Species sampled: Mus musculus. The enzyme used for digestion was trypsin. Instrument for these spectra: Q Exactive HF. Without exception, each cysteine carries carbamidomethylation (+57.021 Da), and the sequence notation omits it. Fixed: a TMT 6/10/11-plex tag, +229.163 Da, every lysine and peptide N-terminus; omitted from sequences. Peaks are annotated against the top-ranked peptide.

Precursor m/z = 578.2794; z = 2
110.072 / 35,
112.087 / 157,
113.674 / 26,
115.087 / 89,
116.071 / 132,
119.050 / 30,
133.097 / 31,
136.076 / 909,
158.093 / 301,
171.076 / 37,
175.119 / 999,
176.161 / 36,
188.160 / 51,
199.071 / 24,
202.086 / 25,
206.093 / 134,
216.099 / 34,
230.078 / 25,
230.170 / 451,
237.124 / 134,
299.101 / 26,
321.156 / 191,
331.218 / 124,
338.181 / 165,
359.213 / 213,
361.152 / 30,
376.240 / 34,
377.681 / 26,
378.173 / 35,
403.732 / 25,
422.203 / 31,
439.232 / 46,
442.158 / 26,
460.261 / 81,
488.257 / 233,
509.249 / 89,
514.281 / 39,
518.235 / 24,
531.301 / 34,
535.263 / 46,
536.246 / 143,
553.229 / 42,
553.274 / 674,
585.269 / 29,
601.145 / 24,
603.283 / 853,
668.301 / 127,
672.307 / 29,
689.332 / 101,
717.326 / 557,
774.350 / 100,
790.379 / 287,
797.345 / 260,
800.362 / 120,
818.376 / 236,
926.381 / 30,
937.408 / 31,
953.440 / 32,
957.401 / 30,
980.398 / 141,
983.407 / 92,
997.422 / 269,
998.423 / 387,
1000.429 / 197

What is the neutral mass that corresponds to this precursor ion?
Result 1154.544 Da; calc: (m/z − 1.00728) × 2.

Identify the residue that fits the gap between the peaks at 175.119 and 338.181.
The separation is 163.062, consistent with tyrosine (Y) at residue mass 163.063.

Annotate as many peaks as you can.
{"y1": 175.119, "y2": 338.181, "y3": 439.232, "y4": 553.274, "y5": 668.301, "y6": 797.345, "b1": 359.213, "b2": 488.257, "b3": 603.283, "b4": 717.326, "b5": 818.376, "y1-NH3": 158.093, "y2-NH3": 321.156, "y3-NH3": 422.203, "y4-H2O": 535.263, "y4-NH3": 536.246, "b3-H2O": 585.269, "b5-H2O": 800.362, "a1": 331.218, "a2": 460.261, "a4": 689.332, "a5": 790.379, "internal-NT": 216.099, "internal-DN": 230.078, "Imm-R-NH3": 112.087, "Imm-Y": 136.076, "whole tag": 230.170}

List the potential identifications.
EEDNTYR
Confidence in the match: 99%

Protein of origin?
AP-1 complex subunit gamma-1 (Ap1g1, P22892), residues 40 to 46.

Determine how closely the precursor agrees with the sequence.
m/z calculated: 578.2776. Resulting error: +3.1 ppm.

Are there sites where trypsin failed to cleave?
No, none.